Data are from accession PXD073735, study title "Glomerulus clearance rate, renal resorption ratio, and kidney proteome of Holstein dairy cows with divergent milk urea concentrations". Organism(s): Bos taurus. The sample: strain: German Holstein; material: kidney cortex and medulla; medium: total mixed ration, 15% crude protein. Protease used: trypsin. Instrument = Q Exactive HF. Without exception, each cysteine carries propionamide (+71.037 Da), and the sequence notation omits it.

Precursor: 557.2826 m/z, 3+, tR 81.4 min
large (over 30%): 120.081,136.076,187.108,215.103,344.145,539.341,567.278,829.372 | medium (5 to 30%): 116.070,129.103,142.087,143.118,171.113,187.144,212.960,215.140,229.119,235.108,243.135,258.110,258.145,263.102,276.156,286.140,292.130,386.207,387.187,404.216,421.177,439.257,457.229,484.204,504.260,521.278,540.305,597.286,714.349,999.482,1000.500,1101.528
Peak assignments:
| m/z | ion |
|---|---|
| 276.16 | y2 +EK |
| 404.22 | y3 +Q |
| 567.28 | y4 +Y |
| 714.35 | y5 +F |
| 829.37 | y6 +D |
| 999.48 | y8 +GL |
| 215.10 | b2 +DV |
| 344.15 | b3 +E |
| 457.23 | b4 +L |
| 129.10 | y1-H2O |
| 258.15 | y2-H2O |
| 386.21 | y3-H2O |
| 387.19 | y3-NH3 |
| 187.11 | a2 |
| 143.12 | int GL-CO |
| 171.11 | int GL |
| 187.14 | int LT-CO |
| 215.14 | int LT |
| 229.12 | int VE |
| 235.11 | int DF-CO |
| 243.14 | int EL |
| 258.11 | int QE |
| 263.10 | int DF |
| 286.14 | int GLD |
| 292.13 | int YQ |
| 120.08 | immonium F |
| 136.08 | immonium Y |
Candidate: DVELLTGLDFYQEK
Reliability: 99%
PTMs: none; Elemental formula: C76H116N16O26; Precursor error: +0.8 ppm; Explained intensity: 80%; Bond coverage: 9 of 13; Protein's organism: Bos taurus; Residues whose order the peaks leave open: D1-V2, L5-T6, G7-L8, E13-K14